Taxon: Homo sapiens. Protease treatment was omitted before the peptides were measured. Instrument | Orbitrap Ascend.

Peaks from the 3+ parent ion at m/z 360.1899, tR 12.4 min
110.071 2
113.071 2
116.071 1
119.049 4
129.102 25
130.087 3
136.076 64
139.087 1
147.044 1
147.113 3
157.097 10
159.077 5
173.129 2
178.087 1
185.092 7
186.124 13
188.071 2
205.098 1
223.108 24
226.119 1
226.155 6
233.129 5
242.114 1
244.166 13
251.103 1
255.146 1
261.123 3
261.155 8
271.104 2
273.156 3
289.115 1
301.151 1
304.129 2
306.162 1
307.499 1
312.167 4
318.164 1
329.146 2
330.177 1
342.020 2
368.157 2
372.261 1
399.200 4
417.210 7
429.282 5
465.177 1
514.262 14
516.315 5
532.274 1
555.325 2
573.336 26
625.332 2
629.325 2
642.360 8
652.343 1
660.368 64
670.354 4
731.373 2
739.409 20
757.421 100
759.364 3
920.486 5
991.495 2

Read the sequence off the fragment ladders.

With a charge of 3+, the precursor at m/z 360.1899 amounts to 1077.548 Da as a neutral molecule.

From a start of water plus a proton (19.018), the y ions read from the C-terminal end:
y1 147.113: +128.095 = K
y2 244.166: +97.053 = P
y3 372.261: +128.095 = K
y4 429.282: +57.021 = G
y5 516.315: +87.033 = S
y6 573.336: +57.021 = G
y7 660.368: +87.032 = S
y8 757.421: +97.053 = P
y9 920.486: +163.065 = Y
Last y ion to whole peptide (MH+): 158.07 = a gap (could be A + S, or G + T, in either order)

These singly charged ions give only part of the sequence: <gap 158.07>YPSGSGKPK.

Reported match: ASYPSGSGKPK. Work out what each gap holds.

- AS: calculated 158.069, observed 158.07
The peptide's calculated mass is 1077.545 Da.

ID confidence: 0.99
Identified fragments: 757.421 = y8, 136.076 = imm Y, 660.368 = y7, 573.336 = y6, 129.102 = y1-H2O, 223.108 = int(SY-CO), 739.409 = y8-H2O, 514.262 = int(PSGSGK), 244.166 = y2, 186.124 = int(GK), 157.097 = int(PS-CO), 642.360 = y7-H2O, 185.092 = int(PS), 226.155 = y2-H2O, 233.129 = int(YP-CO), 516.315 = y5, 429.282 = y4, 920.486 = y9, 159.077 = b2, 130.087 = y1-NH3, 147.113 = y1, 261.123 = int(YP), 273.156 = int(SGK), 329.146 = int(PSGS), 555.325 = y6-H2O, 304.129 = b3-H2O, 330.177 = int(GSGK), 242.114 = int(PSG), 255.146 = int(SGK-H2O), 307.499 = y9 3+, 372.261 = y3, 289.115 = int(SGSG), 251.103 = int(SY)